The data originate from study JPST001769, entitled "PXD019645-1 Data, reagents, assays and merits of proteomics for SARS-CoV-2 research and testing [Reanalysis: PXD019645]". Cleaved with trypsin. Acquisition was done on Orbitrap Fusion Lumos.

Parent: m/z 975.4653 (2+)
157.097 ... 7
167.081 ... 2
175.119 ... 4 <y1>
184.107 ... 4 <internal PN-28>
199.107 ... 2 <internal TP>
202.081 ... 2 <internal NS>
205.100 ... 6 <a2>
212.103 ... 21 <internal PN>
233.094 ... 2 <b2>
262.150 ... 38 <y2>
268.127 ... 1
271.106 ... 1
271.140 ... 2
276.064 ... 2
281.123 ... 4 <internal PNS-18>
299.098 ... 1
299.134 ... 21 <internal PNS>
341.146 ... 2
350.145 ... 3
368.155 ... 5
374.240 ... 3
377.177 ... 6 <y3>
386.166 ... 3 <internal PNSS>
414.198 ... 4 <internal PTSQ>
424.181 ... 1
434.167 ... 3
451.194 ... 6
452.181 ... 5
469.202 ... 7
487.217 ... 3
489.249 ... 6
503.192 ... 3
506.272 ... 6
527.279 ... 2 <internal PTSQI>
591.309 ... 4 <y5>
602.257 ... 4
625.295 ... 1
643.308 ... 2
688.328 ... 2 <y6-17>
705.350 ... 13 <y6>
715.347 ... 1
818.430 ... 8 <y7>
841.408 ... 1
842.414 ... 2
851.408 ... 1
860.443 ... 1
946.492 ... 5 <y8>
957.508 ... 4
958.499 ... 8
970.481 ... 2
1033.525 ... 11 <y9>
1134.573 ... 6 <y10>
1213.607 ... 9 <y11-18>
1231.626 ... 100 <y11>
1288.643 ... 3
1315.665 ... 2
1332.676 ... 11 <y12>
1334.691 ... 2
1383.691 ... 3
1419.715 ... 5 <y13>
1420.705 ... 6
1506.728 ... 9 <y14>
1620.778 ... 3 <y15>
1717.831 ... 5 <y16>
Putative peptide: TMPNSSTPTSQINTIDSR
Conf.: secure, 99%
Chemical formula: C78H132N24O32S
Calculated mass: 1948.9160 Da
Backbone bonds with an ion: 15 of 17
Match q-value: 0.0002
Observed mass: 1948.916 Da
Stretches of unproven order: T1-M2, T14-I15